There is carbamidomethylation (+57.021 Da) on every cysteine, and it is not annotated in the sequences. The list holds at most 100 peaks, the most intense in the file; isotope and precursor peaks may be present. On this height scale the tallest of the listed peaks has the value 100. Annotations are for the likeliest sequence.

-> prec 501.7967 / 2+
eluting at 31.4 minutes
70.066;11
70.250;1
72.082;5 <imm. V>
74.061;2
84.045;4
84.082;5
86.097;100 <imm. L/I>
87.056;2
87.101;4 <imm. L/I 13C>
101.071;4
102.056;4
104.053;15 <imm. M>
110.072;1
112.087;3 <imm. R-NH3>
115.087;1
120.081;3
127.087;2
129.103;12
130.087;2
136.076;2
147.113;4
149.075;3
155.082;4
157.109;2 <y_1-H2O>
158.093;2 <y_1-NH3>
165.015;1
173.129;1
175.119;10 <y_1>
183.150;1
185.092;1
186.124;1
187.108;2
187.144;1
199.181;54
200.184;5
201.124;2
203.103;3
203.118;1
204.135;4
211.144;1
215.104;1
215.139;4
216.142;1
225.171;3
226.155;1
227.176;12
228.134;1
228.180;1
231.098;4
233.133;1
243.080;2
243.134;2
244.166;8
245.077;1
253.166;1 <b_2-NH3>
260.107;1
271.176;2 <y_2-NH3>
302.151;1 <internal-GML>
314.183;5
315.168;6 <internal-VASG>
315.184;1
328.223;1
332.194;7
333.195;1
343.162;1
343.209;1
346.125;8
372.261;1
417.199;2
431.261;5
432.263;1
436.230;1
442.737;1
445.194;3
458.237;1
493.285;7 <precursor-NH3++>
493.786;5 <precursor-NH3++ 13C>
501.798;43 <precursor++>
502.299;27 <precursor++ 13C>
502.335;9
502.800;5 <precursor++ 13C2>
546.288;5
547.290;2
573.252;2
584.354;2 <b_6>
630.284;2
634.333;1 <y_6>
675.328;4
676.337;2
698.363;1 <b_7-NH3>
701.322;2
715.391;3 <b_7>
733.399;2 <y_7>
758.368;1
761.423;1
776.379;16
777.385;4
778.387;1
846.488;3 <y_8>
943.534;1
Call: RLVASGMLR
Posterior probability: 99%
Modified residues: none; Formula: C42H79N15O11S; Precursor error: -1.6 ppm; Explained intensity: 47%; Bonds covered: 6 of 8
Likely also present: LITEDVQGK (2+), giving y_1 147.113, y_2 204.135, b_2 227.176, b_3 328.223, y_3 332.194, y_4 431.261, y_5 546.288, y_6 675.328, y_7 776.379

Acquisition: The biological source of the sample is Dicentrarchus labrax. The protein sample was treated with trypsin for digestion. For these measurements the instrument was Q Exactive.